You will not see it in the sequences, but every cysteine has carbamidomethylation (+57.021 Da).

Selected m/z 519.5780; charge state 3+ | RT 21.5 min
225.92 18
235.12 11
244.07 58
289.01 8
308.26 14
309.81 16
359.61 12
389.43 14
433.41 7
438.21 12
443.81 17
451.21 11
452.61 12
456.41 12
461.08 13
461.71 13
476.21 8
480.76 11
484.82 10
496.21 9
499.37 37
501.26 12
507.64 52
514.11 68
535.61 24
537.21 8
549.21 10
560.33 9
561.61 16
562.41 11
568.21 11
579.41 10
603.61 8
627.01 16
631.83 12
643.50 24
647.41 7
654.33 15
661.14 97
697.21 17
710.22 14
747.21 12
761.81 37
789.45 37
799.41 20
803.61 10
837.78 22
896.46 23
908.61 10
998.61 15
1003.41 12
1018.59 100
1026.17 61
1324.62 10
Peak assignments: {"654.33": "y6", "896.46": "y9", "499.37": "y10(2+)", "549.21": "y11(2+)", "710.22": "y14(2+)", "461.08": "b4", "560.33": "b5", "661.14": "b6", "359.61": "b7(2+)", "789.45": "b8", "452.61": "b9(2+)", "480.76": "b10(2+)", "627.01": "b12(2+)", "235.12": "b2-H2O", "433.41": "a4"}
Assignment: HDAHVTGANGYEASK - confident, 99%
Modifications: none; Calculated mass: 1555.7015 Da; Error: +6.8 ppm; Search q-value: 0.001; From protein: Malate dehydrogenase (mdh1, A0A975BMF4); Location: 55-69

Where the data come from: Sample species: Desulfonema magnum str. Montpellier. The sample: material: cells; medium: propionate; extract: whole-cell lysate, in-solution tryptic digest (shotgun). The protease used was trypsin. Instrument | Bruker Daltonics amaZon series. Fragment masses are of low resolution, good to about 0.5 m/z.